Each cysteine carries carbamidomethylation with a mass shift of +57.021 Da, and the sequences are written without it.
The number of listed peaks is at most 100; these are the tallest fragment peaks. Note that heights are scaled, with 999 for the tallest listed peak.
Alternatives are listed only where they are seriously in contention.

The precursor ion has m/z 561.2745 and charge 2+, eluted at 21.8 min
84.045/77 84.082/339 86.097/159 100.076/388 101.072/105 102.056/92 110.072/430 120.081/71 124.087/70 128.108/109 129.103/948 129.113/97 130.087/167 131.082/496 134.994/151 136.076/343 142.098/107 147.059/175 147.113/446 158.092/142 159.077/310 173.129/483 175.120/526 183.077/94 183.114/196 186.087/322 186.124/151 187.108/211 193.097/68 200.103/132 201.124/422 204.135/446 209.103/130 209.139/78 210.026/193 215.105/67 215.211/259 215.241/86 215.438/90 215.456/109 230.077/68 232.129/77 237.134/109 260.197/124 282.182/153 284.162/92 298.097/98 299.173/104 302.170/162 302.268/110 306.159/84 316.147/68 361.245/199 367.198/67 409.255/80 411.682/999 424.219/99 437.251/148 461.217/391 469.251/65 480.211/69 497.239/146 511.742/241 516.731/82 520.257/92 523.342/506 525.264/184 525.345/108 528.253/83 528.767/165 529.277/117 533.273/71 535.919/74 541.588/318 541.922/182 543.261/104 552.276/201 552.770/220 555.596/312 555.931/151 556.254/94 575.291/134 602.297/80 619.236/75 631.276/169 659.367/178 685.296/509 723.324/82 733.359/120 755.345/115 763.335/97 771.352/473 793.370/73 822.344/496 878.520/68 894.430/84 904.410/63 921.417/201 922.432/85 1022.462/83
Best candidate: VTVHCTGYGK - almost certain
Modified residues: only the fixed ones
Formula: C48H76N14O15S
Monoisotopic mass: 1120.5335 Da
Share of listed intensity explained: 42%
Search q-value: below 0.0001
Protein: peptidylprolyl isomerase (Esi_0343_0034, D7FYG9)
Organism: Ectocarpus siliculosus
Fragment annotation: {"411.68": "y7^2", "129.10": "y1-H2O", "685.30": "y6", "173.13": "a2", "147.11": "y1", "204.14": "y2", "110.07": "Imm-H", "201.12": "b2", "461.22": "y8^2", "136.08": "Imm-Y", "84.08": "Imm-K-NH3", "511.74": "y9^2", "187.11": "y2-NH3", "552.28": "prec-H2O^2", "921.42": "y8", "183.11": "b2-H2O", "525.26": "y5", "130.09": "y1-NH3", "282.18": "b3-H2O", "186.12": "y2-H2O", "437.25": "b4", "755.35": "b7", "424.22": "y4", "1022.46": "y9", "409.26": "a4", "367.20": "y3", "904.41": "y8-NH3"}

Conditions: The origin of the sample is Ectocarpus siliculosus. The sample: strain: Ec32; material: histones from isolated nuclei; extract: acid-extracted histones, SDS-PAGE gel band, protease digest. The peptides result from digestion with trypsin. Recorded with HCD fragmentation (instrument: Q Exactive HF-X).